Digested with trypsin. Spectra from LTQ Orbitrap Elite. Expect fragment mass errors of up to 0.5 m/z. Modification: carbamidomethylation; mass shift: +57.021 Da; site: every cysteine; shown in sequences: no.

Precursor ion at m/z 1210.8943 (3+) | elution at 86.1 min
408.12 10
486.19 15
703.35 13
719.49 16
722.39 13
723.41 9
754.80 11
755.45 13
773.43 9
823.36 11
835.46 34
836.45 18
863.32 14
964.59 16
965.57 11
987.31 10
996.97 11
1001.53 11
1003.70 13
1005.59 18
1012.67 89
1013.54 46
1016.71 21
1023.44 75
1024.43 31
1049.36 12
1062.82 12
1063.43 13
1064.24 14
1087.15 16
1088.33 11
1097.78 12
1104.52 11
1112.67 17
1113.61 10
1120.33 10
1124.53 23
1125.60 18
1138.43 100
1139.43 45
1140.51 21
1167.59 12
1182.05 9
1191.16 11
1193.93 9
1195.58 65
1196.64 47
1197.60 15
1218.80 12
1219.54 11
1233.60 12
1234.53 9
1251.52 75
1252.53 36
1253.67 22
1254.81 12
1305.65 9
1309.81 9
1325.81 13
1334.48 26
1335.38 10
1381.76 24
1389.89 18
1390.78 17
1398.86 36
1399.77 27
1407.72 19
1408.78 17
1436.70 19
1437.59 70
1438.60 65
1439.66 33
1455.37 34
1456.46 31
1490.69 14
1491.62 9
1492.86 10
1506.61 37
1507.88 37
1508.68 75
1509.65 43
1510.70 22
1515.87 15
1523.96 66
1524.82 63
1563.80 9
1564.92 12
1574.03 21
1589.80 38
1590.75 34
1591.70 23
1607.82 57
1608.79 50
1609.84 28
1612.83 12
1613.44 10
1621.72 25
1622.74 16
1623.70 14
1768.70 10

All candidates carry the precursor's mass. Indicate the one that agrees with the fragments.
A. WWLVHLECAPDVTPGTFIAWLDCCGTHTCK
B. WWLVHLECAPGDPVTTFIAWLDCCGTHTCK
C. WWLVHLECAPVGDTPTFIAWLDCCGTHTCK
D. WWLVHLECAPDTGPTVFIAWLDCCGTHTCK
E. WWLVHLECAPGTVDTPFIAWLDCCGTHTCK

(A)
Matched b and y ions by option: 33 for A, 27 for B, 29 for C, 29 for D and 27 for E.

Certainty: 90%
Assignments:
y3: 408.12
b3: 486.19
y6: 703.35
y11++: 719.49
b5: 722.39
y12++: 754.80
b6: 835.46
b6 isotope: 836.45
y7: 863.32
b17++: 1005.59
y17++: 1012.67
y8: 1023.44
y8 isotope: 1024.43
y28+++: 1087.15
b19++: 1097.78
y19++: 1112.67
b8: 1124.53
b8 isotope: 1125.60
y9: 1138.43
y9 isotope: 1139.43
a9: 1167.59
b9: 1195.58
b9 isotope: 1196.64
y21++: 1218.80
y10: 1251.52
y10 isotope: 1252.53
y24++: 1398.86
b11: 1407.72
b11 isotope: 1408.78
y11: 1437.59
y11 isotope: 1438.60
y25++: 1455.37
b12: 1506.61
y12: 1508.68
y12 isotope: 1509.65
y26++: 1523.96
b13-H2O: 1589.80
b13-H2O isotope: 1590.75
b13: 1607.82
b13 isotope: 1608.79
y13: 1621.72
y13 isotope: 1622.74
y14: 1768.70